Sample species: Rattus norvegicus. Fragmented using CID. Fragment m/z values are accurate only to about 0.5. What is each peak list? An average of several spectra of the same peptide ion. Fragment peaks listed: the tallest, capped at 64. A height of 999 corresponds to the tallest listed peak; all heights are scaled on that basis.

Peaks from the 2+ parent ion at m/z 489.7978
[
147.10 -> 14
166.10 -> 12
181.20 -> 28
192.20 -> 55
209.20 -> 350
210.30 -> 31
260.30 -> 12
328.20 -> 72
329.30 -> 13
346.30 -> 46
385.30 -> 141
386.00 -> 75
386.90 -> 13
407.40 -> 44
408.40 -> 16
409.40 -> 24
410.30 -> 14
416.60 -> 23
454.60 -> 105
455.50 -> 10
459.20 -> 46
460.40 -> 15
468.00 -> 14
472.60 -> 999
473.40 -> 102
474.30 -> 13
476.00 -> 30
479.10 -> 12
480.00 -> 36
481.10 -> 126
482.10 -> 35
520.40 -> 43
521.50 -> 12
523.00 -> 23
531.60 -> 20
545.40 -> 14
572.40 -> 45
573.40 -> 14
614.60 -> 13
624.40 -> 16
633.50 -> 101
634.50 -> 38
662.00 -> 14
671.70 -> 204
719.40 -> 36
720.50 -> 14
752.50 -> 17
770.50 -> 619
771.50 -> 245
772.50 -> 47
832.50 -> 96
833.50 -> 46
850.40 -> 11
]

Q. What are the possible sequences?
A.
#1 AHHILFLK [very high]

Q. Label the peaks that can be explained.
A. 260.30: y2, 407.40: y3, 520.40: y4, 633.50: y5, 770.50: y6, 386.00: y6^2, 454.60: y7^2, 209.20: b2, 346.30: b3, 459.20: b4, 572.40: b5, 719.40: b6, 832.50: b7, 328.20: b3-H2O, 181.20: a2, 481.10: parent-H2O^2, 408.40: y3 13C, 460.40: b4 13C, 521.50: y4 13C, 573.40: b5 13C, 634.50: y5 13C, 720.50: b6 13C, 771.50: y6 13C, 833.50: b7 13C